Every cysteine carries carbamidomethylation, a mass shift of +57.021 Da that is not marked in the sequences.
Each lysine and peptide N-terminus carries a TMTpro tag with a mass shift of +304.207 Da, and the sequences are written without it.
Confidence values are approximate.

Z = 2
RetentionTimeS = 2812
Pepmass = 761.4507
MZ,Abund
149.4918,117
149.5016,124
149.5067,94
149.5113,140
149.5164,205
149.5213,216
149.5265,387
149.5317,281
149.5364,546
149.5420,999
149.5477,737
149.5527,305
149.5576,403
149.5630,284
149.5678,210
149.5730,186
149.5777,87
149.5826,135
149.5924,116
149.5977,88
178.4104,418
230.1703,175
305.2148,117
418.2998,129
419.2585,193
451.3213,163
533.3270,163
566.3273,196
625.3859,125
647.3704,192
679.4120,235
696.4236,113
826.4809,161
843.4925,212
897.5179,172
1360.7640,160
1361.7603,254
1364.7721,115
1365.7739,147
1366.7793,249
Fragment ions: y1 (451.3213) | y3 (625.3859) | y4 (696.4236) | y5 (843.4925) | b1 (419.2585) | b2 (566.3273) | b3 (679.4120) | b4 (826.4809) | b5 (897.5179) | intact tag (305.2148)
Hits:
* NFIFASSK 0.99
Mods: only the fixed ones
Elemental formula: C59[13C]14H114N12[15N]4O18
Theoretical neutral mass: 1520.8848 Da
Bonds covered: 6 of 7
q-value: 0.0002
Neutral mass: 1520.887 Da

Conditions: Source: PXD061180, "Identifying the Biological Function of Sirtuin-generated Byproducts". The biological source of the sample is Homo sapiens. Sample details: strain: HCT116; material: cell lysate; extract: soluble fraction after 48-58 °C heat gradient; multiplexed treatments: water control, O-acetyl-ADP-ribose, ADP-ribose, nicotinamide, NAD, AMP (1 mM each). Proteolytic enzyme: trypsin. Recorded with HCD fragmentation (instrument: Orbitrap Fusion Lumos).